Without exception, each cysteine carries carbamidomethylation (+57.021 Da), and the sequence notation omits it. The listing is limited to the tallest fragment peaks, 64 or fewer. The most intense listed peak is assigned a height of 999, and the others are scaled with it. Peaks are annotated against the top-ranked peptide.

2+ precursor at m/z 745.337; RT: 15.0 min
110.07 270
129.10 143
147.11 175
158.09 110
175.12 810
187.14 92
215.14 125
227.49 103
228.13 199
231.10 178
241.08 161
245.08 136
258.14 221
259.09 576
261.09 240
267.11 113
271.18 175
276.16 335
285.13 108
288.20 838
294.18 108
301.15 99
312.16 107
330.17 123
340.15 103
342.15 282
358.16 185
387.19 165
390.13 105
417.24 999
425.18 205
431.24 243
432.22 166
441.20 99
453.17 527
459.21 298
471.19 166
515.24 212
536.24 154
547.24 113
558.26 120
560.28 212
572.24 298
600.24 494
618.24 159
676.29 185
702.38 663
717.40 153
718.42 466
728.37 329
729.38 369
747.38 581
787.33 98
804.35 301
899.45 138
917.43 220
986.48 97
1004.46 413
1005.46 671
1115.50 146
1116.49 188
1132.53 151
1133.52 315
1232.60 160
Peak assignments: 175.12 (y1 +R), 432.22 (y3 +QE), 547.24 (y4 +D), 676.29 (y5 +E), 804.35 (y6 +Q), 917.43 (y7 +L), 1004.46 (y8 +S), 1132.53 (y9 +Q), 259.09 (b2 +EE), 358.16 (b3 +V), 158.09 (y1-NH3), 1115.50 (y9-NH3), 241.08 (b2-H2O), 340.15 (b3-H2O), 231.10 (a2), 330.17 (a3)
Putative peptide: EEVQSLQEDQER
Reliability: very high
Elemental formula: C59H96N18O27; Intensity explained: 24%; Backbone bonds with an ion: 9 of 11; Protein match: Trichohyalin (TCHH, A0A3Q1LZM5); Residues whose order the peaks leave open: Q10-E11

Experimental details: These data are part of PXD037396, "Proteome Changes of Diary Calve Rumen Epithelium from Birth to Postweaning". Sample origin: Bos taurus. Conditions of this sample: strain: Holstein; material: rumen epithelium. The peptides come from proteins digested with trypsin. Fragmentation: HCD; instrument: Q Exactive HF.